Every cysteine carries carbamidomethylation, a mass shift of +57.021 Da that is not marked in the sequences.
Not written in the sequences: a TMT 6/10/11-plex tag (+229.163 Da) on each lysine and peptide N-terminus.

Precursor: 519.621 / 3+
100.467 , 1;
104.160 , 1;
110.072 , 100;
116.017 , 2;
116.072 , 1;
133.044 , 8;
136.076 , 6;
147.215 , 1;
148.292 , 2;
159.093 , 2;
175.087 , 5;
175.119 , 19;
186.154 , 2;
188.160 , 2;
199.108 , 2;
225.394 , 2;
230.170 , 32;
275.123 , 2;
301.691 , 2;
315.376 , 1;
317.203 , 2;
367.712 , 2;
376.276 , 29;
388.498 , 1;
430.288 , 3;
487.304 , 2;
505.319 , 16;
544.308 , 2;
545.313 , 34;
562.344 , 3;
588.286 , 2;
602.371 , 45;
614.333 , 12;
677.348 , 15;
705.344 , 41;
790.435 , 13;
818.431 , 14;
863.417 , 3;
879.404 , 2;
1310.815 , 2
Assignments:
376.276,y1+
505.319,y2+
602.371,y3+
301.691,y3++
317.203,b1+
430.288,b2+
545.313,b3+
705.344,b4+
818.431,b5+
487.304,y2-H2O+
677.348,a4+
790.435,a5+
110.072,Imm-H
133.044,Imm-C(cam)
230.170,intact tag
Candidate sequences:
1. SLDCLHPEK	near certain, 99%
PTMs: only the fixed ones
Elemental formula: C62[13C]8H115N15[15N]2O20S
Bond coverage: 8 of 8
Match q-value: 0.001
Species: Homo sapiens

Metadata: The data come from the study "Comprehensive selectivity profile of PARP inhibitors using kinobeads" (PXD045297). The origin of the sample is Homo sapiens. Recorded for this sample: material: lysate mix of HEK293, K-562, HepG2 cells and placenta; method: kinobeads pull-down, TMT labelled. The protein sample was treated with trypsin for digestion.